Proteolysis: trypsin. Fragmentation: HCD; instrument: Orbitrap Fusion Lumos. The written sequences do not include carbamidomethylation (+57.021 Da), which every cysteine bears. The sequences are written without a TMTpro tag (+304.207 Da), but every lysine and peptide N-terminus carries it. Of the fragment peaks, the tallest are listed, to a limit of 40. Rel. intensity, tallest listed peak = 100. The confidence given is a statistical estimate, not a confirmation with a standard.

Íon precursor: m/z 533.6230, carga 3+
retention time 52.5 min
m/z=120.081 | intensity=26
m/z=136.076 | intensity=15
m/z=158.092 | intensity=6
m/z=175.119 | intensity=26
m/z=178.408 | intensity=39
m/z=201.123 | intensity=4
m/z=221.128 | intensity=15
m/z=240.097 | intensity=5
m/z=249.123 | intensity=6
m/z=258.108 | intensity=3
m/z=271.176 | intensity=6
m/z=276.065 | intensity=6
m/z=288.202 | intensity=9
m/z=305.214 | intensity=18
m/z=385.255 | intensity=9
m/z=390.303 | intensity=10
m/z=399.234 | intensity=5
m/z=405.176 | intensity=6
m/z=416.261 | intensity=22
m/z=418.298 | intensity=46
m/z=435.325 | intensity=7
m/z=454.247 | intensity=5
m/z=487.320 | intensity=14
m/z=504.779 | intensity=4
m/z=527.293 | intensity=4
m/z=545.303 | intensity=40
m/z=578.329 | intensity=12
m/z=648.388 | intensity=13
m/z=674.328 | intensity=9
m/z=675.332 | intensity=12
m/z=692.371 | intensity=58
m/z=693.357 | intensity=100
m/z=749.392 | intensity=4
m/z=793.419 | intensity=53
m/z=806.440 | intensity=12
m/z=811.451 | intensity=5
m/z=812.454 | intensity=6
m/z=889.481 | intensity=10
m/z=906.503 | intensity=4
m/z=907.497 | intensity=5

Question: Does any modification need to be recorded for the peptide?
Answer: No reportable modification.

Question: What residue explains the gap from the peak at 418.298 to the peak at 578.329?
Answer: A difference of 160.031 is observed; it matches cysteine (C) with carbamidomethylation, residue mass 160.031.

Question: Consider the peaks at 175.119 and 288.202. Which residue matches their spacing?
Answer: The difference is 113.083, which corresponds to leucine or isoleucine (L/I), residue mass 113.084.

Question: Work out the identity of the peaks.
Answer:
| m/z | ion |
|---|---|
| 175.119 | y1 |
| 288.202 | y2 |
| 416.261 | y3 |
| 545.303 | y4 |
| 692.371 | y5 |
| 793.419 | y6 |
| 906.503 | y7 |
| 418.298 | b1 |
| 578.329 | b2 |
| 693.357 | b3 |
| 806.440 | b4 |
| 158.092 | y1-NH3 |
| 271.176 | y2-NH3 |
| 399.234 | y3-NH3 |
| 527.293 | y4-H2O |
| 889.481 | b5-H2O |
| 390.303 | a1 |
| 221.128 | int(TF-CO) |
| 240.097 | int(EQ-H2O) |
| 249.123 | int(TF) |
| 258.108 | int(EQ) |
| 276.065 | int(CD) |
| 405.176 | int(FEQ) |
| 120.081 | imm F |
| 305.214 | tag ion |

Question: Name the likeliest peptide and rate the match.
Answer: {"LCDLTFEQIR": 0.99}

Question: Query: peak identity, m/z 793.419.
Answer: The m/z 793.419 peak is y6, meaning the last 6 residues (TFEQIR), charge 1+.

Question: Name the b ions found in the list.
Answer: b1, b2, b3 and b4.

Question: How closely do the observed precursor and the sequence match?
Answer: The error is +0.8 ppm, given a calculated m/z of 533.6226.

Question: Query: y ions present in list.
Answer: y1, y2, y3, y4, y5, y6 and y7.